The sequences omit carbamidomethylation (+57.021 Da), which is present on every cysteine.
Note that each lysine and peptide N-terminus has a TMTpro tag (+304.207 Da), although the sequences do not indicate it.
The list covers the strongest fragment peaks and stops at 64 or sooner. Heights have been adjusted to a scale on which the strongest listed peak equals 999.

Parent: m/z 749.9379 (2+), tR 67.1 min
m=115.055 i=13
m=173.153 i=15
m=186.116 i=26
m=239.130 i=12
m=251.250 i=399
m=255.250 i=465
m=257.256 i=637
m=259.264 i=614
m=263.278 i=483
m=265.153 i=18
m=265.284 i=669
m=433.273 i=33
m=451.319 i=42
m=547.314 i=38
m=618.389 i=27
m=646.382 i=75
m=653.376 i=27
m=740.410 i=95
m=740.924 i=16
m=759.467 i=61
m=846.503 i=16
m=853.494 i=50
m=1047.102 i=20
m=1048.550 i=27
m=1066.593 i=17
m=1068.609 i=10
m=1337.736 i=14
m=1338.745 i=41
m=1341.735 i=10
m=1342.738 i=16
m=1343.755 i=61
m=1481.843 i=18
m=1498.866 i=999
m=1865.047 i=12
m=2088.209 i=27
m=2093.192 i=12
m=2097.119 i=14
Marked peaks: 451.32 [y1]; 653.38 [y3]; 740.41 [y4]; 853.49 [y5]; 433.27 [b1]; 547.31 [b2]; 646.38 [b3]; 759.47 [b4]; 846.50 [b5]; 1048.55 [b7]; 618.39 [a3]; 1498.87 [parent]
Best candidate: QNVISSDK
Estimated probability: 90%
Chemical formula: C52[13C]14H113N13[15N]4O21 | Calculated monoisotopic mass: 1497.8648 Da | Precursor error: -2.4 ppm | Matched intensity: 29% | Observed mass: 1497.861 Da | Order taken from the database: S6-D7

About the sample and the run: This one is from Cricetulus griseus. Conditions of this sample: run type: fraction series; strain: CHO-K1 GS; material: cells; extract: tryptic peptides, high pH reversed-phase fraction; fraction: fraction 3. Cleaved with trypsin. Mass spectrometer: timsTOF Pro.